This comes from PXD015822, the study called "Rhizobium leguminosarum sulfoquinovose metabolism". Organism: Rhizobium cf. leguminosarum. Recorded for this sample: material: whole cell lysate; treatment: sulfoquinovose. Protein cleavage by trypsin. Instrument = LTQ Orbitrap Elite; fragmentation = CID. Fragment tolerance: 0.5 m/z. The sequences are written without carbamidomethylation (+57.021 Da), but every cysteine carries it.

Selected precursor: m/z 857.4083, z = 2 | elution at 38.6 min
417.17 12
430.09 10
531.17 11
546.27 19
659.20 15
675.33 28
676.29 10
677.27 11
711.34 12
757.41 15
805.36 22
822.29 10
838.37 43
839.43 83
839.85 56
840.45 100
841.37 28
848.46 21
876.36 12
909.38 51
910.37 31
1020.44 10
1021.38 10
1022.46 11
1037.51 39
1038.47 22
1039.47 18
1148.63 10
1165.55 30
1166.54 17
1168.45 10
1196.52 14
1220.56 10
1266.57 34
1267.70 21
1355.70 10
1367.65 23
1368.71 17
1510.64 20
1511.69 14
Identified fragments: y4 at 417.17 | y5 at 546.27 | y6 at 675.33 | y7 at 838.37 | y8 at 909.38 | y9 at 1037.51 | y10 at 1165.55 | y11 at 1266.57 | y12 at 1367.65 | b7 at 677.27 | b8 at 805.36 | b9 at 876.36 | b10 at 1039.47 | b11 at 1168.45 | b14 at 1510.64 | y9-NH3 at 1020.44 | b5-H2O at 430.09 | b6-H2O at 531.17 | b7-H2O at 659.20 | b10-NH3 at 1022.46 | precursor-H2O²⁺ at 848.46 | y6 M+1 at 676.29 | y8 M+1 at 910.37 | y9 M+1 at 1038.47 | y10 M+1 at 1166.54 | y11 M+1 at 1267.70 | y12 M+1 at 1368.71 | b14 M+1 at 1511.69
Candidate peptides:
1. AGFATTQQAYEENVGK	0.99
Modified residues: none; Formula: C74H112N20O27; Theoretical neutral mass: 1712.8006 Da; Precursor mass error: +0.9 ppm; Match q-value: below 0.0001; Observed mass: 1712.802 Da; Residues whose order the peaks leave open: A1-A4, N13-V14, G15-K16